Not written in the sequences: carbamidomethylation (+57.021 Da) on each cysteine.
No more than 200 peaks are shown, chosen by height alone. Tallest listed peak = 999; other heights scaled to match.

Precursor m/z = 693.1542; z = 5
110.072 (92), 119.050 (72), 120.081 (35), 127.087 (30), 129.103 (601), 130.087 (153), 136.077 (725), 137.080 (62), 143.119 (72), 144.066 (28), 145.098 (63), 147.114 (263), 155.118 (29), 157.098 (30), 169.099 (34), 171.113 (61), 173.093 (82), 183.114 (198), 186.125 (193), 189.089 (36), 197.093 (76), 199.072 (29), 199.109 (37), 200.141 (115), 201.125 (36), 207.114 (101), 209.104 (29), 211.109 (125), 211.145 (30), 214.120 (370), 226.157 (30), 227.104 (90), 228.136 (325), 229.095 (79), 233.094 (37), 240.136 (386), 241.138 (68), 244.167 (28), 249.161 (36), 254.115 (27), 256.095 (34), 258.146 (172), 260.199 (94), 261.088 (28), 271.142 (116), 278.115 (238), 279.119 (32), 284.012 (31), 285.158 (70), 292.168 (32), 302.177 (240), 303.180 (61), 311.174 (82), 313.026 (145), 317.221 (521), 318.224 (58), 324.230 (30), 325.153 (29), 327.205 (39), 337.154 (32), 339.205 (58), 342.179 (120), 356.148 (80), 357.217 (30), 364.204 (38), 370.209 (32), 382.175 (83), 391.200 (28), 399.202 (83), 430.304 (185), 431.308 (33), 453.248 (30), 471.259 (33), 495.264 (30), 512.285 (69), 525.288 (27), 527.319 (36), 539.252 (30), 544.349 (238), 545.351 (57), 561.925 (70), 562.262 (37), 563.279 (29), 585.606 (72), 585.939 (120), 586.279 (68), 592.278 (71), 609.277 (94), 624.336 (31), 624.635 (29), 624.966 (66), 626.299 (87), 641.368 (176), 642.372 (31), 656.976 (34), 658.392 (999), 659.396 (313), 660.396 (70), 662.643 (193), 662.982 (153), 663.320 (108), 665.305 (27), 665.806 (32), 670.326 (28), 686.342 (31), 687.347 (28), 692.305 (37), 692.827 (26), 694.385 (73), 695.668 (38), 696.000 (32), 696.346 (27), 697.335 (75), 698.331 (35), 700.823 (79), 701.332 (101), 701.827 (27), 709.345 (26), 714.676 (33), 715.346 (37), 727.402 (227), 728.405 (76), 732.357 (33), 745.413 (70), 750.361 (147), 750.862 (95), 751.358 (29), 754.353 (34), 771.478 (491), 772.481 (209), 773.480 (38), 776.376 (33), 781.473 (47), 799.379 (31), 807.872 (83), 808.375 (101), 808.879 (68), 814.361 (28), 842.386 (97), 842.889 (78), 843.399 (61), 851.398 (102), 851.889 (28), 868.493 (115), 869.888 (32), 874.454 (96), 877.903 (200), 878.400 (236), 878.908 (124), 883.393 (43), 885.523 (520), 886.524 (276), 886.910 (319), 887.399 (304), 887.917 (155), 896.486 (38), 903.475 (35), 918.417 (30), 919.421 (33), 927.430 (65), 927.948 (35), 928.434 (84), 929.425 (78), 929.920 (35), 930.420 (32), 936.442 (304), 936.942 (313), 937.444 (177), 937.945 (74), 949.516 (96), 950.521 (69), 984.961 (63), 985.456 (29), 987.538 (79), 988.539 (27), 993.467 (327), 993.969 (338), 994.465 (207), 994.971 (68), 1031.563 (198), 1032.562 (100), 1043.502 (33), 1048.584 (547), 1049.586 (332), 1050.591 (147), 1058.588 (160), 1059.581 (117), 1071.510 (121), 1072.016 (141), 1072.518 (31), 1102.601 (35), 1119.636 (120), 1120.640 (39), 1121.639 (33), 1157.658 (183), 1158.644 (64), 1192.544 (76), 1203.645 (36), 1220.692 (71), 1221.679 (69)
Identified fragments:
147.114 y1
260.199 y2
317.221 y3
430.304 y4
544.349 y5
658.392 y6
771.478 y7
885.523 y8
1048.584 y9
1203.645 y23 2+
292.168 b2
626.299 b5
697.335 b6
754.353 b7
883.393 b8
1192.544 b11
665.305 b12 2+
700.823 b13 2+
750.361 b14 2+
807.872 b15 2+
851.398 b16 2+
886.910 b17 2+
936.442 b18 2+
624.635 b18 3+
993.467 b19 2+
662.643 b19 3+
695.668 b20 3+
1071.510 b21 2+
714.676 b21 3+
129.103 y1-H2O
130.087 y1-NH3
527.319 y5-NH3
641.368 y6-NH3
868.493 y8-NH3
1031.563 y9-NH3
1102.601 y10-NH3
609.277 b5-NH3
842.386 b16-H2O 2+
877.903 b17-H2O 2+
878.400 b17-NH3 2+
927.430 b18-H2O 2+
984.961 b19-NH3 2+
143.119 int AV-CO
145.098 int AT-CO
157.098 int VG
171.113 int AV
173.093 int AT
183.114 int VT-H2O
186.125 int VN-CO
200.141 int NI-CO
201.125 int VT
209.104 int HA
214.120 int VN
228.136 int NI
229.095 int NN
240.136 int SAV-H2O
258.146 int SAV
271.142 int NVG
278.115 int YN
285.158 int AVN
342.179 int NIN
357.217 int VGVT
370.209 int VNVG
391.200 int YNI
399.202 int NNIG
110.072 immonium H
136.077 immonium Y
137.080 immonium Y 13C
241.138 int SAV-H2O 13C
279.119 int YN 13C
318.224 y3 13C
431.308 y4 13C
545.351 y5 13C
624.966 b18 3+ 13C
642.372 y6-NH3 13C
659.396 y6 13C
660.396 y6 13C2
662.982 b19 3+ 13C
663.320 b19 3+ 13C2
665.806 b12 2+ 13C
696.000 b20 3+ 13C
750.862 b14 2+ 13C
751.358 b14 2+ 13C2
772.481 y7 13C
773.480 y7 13C2
808.375 b15 2+ 13C
808.879 b15 2+ 13C2
842.889 b16-H2O 2+ 13C
878.908 b17-NH3 2+ 13C
886.524 y8 13C
936.942 b18 2+ 13C
937.444 b18 2+ 13C2
937.945 b18 2+ 13C3
985.456 b19-NH3 2+ 13C
993.969 b19 2+ 13C
994.465 b19 2+ 13C2
994.971 b19 2+ 13C3
1032.562 y9-NH3 13C
1049.586 y9 13C
1050.591 y9 13C2
1072.016 b21 2+ 13C
1072.518 b21 2+ 13C2
Candidate: KYGYNAGEATHHAVDSAVNVGVTAYNINNIGIK via the M+1 peak
Posterior probability: 0.90
Molecular formula: C152H234N44O49; Explained intensity: 73%; Backbone bonds with an ion: 26 of 32; Protein match: Spartin (SPART, Q8N0X7); Position in protein: 578-610; Organism: Homo sapiens; Order taken from the database: K1-Y2, G3-N5, A9-T10, V22-A24

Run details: Origin (species): Homo sapiens. Frag. method: HCD.